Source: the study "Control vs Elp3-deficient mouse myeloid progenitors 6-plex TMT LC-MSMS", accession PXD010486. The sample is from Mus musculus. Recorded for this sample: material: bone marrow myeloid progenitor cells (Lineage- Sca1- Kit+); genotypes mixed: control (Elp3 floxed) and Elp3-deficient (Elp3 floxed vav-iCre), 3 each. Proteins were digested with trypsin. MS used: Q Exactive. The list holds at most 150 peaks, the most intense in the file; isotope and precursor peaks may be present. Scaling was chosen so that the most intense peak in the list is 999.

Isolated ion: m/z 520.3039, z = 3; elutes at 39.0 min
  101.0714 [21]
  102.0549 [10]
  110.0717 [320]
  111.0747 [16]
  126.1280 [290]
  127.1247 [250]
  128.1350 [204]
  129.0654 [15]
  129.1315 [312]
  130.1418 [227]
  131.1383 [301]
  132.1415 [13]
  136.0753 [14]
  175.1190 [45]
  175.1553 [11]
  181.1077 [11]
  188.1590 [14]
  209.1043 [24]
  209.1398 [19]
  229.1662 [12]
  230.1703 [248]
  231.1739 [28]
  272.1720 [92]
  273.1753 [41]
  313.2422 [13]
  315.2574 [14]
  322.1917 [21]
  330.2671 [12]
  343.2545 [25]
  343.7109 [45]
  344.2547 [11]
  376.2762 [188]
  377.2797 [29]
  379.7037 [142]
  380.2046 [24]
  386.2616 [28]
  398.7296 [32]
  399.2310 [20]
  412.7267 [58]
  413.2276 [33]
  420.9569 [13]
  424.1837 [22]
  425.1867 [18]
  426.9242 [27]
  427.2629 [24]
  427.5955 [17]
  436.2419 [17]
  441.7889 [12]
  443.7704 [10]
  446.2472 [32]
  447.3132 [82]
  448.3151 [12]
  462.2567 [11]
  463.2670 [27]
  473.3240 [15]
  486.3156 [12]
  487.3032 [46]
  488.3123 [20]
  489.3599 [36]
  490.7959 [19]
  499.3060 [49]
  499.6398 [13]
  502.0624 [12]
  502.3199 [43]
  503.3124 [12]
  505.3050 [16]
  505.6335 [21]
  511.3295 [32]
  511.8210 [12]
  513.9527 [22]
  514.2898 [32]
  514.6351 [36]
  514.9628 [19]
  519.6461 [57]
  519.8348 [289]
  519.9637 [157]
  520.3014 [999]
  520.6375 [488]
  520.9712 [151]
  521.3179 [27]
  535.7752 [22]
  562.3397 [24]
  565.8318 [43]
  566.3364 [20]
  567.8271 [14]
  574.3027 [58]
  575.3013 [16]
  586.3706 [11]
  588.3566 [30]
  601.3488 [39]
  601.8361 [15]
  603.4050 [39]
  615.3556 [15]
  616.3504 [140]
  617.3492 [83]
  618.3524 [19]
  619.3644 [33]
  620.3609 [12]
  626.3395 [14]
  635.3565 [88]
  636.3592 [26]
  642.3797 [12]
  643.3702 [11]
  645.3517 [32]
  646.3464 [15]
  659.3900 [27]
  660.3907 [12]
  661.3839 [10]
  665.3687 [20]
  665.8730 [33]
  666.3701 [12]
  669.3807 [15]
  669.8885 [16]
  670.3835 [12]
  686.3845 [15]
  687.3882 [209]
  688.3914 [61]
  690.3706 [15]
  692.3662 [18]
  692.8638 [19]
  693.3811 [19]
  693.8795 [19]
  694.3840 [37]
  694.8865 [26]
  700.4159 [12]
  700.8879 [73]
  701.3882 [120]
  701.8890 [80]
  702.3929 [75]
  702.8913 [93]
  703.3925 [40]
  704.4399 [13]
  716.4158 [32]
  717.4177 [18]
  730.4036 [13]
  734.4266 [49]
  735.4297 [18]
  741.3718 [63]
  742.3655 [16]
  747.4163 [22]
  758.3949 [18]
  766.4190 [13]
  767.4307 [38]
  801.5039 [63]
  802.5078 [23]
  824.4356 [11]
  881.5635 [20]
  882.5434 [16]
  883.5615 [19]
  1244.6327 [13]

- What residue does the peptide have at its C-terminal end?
  Lysine (K).

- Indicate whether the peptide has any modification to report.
  Yes, the peptide has a TMT 6/10/11-plex tag on the N-terminus and a TMT 6/10/11-plex tag on K9.

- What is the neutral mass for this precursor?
  Using (m/z − 1.00728) × 3, the mass is 1557.890 Da.

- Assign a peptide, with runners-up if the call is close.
  [TMT6plex]-QERDPTNIK[TMT6plex]
Match confidence: 99%
Not ruled out: nothing close

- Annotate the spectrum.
  - 520.3014: precursor^3
- 520.6375: precursor^3 13C
- 129.1315: reporter ion
- 131.1383: reporter ion
- 126.1280: reporter ion
- 127.1247: reporter ion
- 230.1703: whole tag
- 130.1418: reporter ion
- 128.1350: reporter ion
- 376.2762: y1
- 520.9712: precursor^3 13C2
- 379.7037: b4^2
- 801.5039: y5
- 741.3718: b4-NH3
- 603.4050: y3
- 601.3488: y8^2
- 514.6351: precursor-NH3^3
- 489.3599: y2
- 377.2797: y1 13C
- 231.1739: whole tag 13C
- 380.2046: b4^2 13C
- 802.5078: y5 13C
- 535.7752: b7^2
- 322.1917: b3^2
- 101.0714: Imm-Q
- 758.3949: b4
- 626.3395: b3-NH3
- 704.4399: y4
- 132.1415: reporter ion 13C
- 730.4036: a4
- 643.3702: b3
- 586.3706: y3-NH3
- 102.0549: Imm-E

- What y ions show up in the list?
  y1, y2, y3, y4, y5 and y8.